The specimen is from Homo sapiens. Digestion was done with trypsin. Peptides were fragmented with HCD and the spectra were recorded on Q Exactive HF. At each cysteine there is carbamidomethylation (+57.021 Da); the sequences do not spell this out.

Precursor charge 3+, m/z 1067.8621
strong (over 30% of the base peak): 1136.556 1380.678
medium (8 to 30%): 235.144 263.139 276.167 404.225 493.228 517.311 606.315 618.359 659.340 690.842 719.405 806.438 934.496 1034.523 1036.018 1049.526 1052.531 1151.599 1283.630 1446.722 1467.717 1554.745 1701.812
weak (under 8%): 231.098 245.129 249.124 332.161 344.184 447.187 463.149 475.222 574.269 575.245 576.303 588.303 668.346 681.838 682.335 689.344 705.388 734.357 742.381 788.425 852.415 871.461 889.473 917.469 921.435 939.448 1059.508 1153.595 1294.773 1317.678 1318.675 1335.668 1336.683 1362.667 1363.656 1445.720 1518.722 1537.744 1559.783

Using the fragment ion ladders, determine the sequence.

The precursor's neutral mass is 3200.564 Da, given m/z 1067.8621 and charge 3+.

Series: y; read from: C-terminus; start: water plus a proton (19.018):
y2 276.167: +257.149 = a gap consistent with E + K, or R + T
y3 404.225: +128.058 = Q
y4 517.311: +113.086 = L/I
y5 618.359: +101.048 = T
y6 719.405: +101.046 = T
y7 806.438: +87.033 = S
y8 934.496: +128.058 = Q
y9 1049.526: +115.030 = D
y10 1136.556: +87.030 = S
y11 1283.630: +147.074 = F
y12 1380.678: +97.048 = P
y13 1467.717: +87.039 = S
y14 1554.745: +87.028 = S
y15 1701.812: +147.067 = F
From: last y ion; to: whole peptide (MH+); difference: 1499.76 = a stretch that the mass alone does not identify

We read the b series from the N-terminus, starting from a proton (1.007):
b2 263.139: +262.132 = a gap consistent with V + Y
b4 493.228: +230.089 = a gap consistent with E + T, or M + V
b5 606.315: +113.087 = L/I
b6 705.388: +99.073 = V
b7 852.415: +147.027 = M(+15.99)
b8 939.448: +87.033 = S
b9 1052.531: +113.083 = L/I
b10 1151.599: +99.068 = V

Given the precursor mass, the b ion at 1151.599 and the y ion at 1701.812 break bonds that are 349.17 apart: a stretch that the mass alone does not identify

That gives (262.132 Da)(230.089 Da)LVM[Oxidation]SLV(349.17 Da)FSSPFSDQSTTLQ(257.149 Da); these steps do not settle the rest. Read L as L or I.

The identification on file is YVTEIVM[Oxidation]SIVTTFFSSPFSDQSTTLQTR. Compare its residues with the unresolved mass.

262.132 = YV (calculated 262.132)
230.089 = TE (calculated 230.090)
349.17 = TTF (calculated 349.164)
257.149 = TR (calculated 257.149)
Its calculated mass is 3200.559 Da, and the precursor gives 3200.564.

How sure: 99%
Ion assignments:
internal TE	231.098
a2	235.144
b2-H2O	245.129
internal TF	249.124
b2	263.139
y2	276.167
internal SPF	332.161
internal TEI	344.184
y3	404.225
internal PFSD	447.187
b4-H2O	475.222
b4	493.228
y4	517.311
internal PFSDQ	575.245
b5-H2O	588.303
b5	606.315
y5	618.359
y12-H2O^2	681.838
y12-NH3^2	682.335
y12^2	690.842
b6	705.388
y6	719.405
y13^2	734.357
y7-H2O	788.425
y7	806.438
b7	852.415
y8-NH3	917.469
b8-H2O	921.435
y8	934.496
b8	939.448
b9-H2O	1034.523
y9	1049.526
b9	1052.531
y10	1136.556
b10	1151.599
y11	1283.630
y12-H2O	1362.667
y12-NH3	1363.656
y12	1380.678
y13	1467.717
y14	1554.745
y15	1701.812